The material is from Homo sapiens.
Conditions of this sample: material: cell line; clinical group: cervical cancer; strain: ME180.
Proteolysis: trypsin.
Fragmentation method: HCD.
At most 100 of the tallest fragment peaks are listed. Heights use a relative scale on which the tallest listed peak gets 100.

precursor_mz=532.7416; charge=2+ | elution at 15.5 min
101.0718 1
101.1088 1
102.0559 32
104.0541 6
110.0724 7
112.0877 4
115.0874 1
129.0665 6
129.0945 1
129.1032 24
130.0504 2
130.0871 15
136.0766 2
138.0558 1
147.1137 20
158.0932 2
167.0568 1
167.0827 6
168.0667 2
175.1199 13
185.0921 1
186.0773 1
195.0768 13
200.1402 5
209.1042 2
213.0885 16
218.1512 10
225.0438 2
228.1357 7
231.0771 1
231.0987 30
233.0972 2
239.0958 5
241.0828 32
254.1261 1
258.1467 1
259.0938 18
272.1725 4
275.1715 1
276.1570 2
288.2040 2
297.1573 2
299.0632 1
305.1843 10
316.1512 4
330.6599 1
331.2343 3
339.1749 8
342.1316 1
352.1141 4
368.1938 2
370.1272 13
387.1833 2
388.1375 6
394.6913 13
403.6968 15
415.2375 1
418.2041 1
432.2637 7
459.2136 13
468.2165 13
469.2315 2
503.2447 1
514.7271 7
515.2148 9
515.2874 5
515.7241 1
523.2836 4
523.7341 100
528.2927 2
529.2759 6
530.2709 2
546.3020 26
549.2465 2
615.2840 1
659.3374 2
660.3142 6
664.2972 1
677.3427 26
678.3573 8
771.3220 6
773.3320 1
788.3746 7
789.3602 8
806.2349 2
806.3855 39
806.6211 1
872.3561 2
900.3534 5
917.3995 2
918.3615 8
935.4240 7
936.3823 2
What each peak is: 147.1137 = y1 +K, 276.1570 = y2 +E, 546.3020 = y4 +NR, 677.3427 = y5 +M, 339.1749 = y5²⁺, 806.3855 = y6 +E, 403.6968 = y6²⁺, 935.4240 = y7 +E, 468.2165 = y7²⁺, 259.0938 = b2 +EE, 388.1375 = b3 +E, 918.3615 = b7, 129.1032 = y1-H2O, 130.0871 = y1-NH3, 258.1467 = y2-H2O, 528.2927 = y4-H2O, 529.2759 = y4-NH3, 659.3374 = y5-H2O, 660.3142 = y5-NH3, 330.6599 = y5-NH3²⁺, 788.3746 = y6-H2O, 789.3602 = y6-NH3, 394.6913 = y6-H2O²⁺, 459.2136 = y7-H2O²⁺, 241.0828 = b2-H2O, 370.1272 = b3-H2O, 900.3534 = b7-H2O, 102.0559 = a1, 231.0987 = a2, 523.7341 = precursor-H2O²⁺, 101.1088 = K immonium, 104.0541 = M immonium, 112.0877 = R-NH3 immonium
Putative peptide: EEEMNREK 0.99
Modifications: none
Elemental formula: C41H69N13O18S
Mass error: +7.7 ppm
Backbone bonds with an ion: 6 of 7
Protein match: WD repeat-containing protein 70 (WDR70, Q9NW82)
Observed mass: 1063.469 Da
Order not shown by the fragments: N5-R6